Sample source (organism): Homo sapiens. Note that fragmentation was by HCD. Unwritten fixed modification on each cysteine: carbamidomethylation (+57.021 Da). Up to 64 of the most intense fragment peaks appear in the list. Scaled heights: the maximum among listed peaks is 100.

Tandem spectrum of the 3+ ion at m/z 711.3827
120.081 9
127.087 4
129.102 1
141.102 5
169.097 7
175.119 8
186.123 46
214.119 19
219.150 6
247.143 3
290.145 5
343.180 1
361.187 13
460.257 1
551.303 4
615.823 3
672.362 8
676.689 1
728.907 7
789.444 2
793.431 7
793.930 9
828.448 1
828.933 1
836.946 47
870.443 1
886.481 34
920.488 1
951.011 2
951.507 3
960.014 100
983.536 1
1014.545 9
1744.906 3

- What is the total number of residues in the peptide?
  18 residues.

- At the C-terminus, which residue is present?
  It is arginine (R).

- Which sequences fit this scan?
  NVFVSELLETLAQLREDR (high)

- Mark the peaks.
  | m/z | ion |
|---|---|
| 960.01 | y16++ |
| 836.95 | y14++ |
| 186.12 | a2 |
| 886.48 | y15++ |
| 214.12 | b2 |
| 361.19 | b3 |
| 120.08 | imm(F) |
| 793.93 | y13++ isotope |
| 672.36 | y11++ |
| 175.12 | y1 |
| 728.91 | y12++ |
| 793.43 | y13++ |
| 219.15 | int(VF-CO) |
| 290.15 | y2 |
| 551.30 | y9++ |
| 247.14 | int(VF) |
| 615.82 | y10++ |
| 951.51 | y16-NH3++ |
| 951.01 | y16-H2O++ |
| 870.44 | y7-NH3 |
| 460.26 | b4 |
| 343.18 | b3-H2O |

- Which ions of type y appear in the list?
  y1, y2, y9, y10, y11, y12, y13, y14, y15 and y16.

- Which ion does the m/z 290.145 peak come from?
  m/z 290.145 corresponds to y2, i.e. the last 2 residues (DR), charge 1+.

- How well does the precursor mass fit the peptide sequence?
  Theoretical m/z 711.3831; mass error -0.5 ppm.